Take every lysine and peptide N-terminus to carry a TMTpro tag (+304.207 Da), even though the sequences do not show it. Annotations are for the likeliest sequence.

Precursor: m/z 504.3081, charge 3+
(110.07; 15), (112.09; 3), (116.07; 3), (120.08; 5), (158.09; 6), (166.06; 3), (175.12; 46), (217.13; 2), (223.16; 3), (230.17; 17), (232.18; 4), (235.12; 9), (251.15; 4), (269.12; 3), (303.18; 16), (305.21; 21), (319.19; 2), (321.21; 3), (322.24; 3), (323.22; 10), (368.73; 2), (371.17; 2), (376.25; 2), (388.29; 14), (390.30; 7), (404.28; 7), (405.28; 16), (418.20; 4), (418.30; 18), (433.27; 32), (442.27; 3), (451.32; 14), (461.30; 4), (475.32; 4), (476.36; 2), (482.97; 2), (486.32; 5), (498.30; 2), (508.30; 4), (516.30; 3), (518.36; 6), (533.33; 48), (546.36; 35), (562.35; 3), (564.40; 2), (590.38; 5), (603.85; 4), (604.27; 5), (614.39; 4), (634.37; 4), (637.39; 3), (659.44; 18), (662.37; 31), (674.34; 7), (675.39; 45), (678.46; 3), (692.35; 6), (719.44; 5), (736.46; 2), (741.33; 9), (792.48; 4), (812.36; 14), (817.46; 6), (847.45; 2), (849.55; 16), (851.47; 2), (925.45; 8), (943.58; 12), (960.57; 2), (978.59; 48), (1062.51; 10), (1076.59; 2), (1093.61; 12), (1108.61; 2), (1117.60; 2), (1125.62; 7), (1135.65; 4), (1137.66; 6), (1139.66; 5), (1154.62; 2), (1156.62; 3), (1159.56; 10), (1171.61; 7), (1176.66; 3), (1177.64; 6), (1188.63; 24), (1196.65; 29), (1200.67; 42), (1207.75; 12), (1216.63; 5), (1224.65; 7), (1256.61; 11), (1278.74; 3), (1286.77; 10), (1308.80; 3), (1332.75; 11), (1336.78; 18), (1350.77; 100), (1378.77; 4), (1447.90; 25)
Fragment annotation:
  175.12 y(1) +R
  736.46 y(3) +KE
  368.73 y(3)++
  849.55 y(4) +L
  978.59 y(5) +E
  1093.61 y(6) +D
  418.30 b(1) +L
  533.33 b(2) +D
  662.37 b(3) +E
  1207.75 b(5) +LK
  158.09 y(1)-NH3
  719.44 y(3)-NH3
  960.57 y(5)-H2O
  1076.59 y(6)-NH3
  390.30 a(1)
  634.37 a(3)
  498.30 parent-H2O+++
  112.09 Imm-R-NH3
  305.21 cleaved tag
Possible peptides:
1. LDELKER [98%]
Calculated monoisotopic mass: 1509.9012 Da | Error: +0.8 ppm | Explained intensity: 27% | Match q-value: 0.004 | Source protein: 26S proteasome non-ATPase regulatory subunit 10 (Psmd10, Q9Z2X2) | Protein positions: 19-25 | Species: Mus musculus

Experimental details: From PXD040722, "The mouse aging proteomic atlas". The sample originates from Mus musculus. Experimental condition: strain: C57BL/6J; genotype: wild type; mixed in run: ages 6, 15, 24 and 30 months. Cleavage enzyme: trypsin. What were the spectra measured on? Orbitrap Fusion Lumos.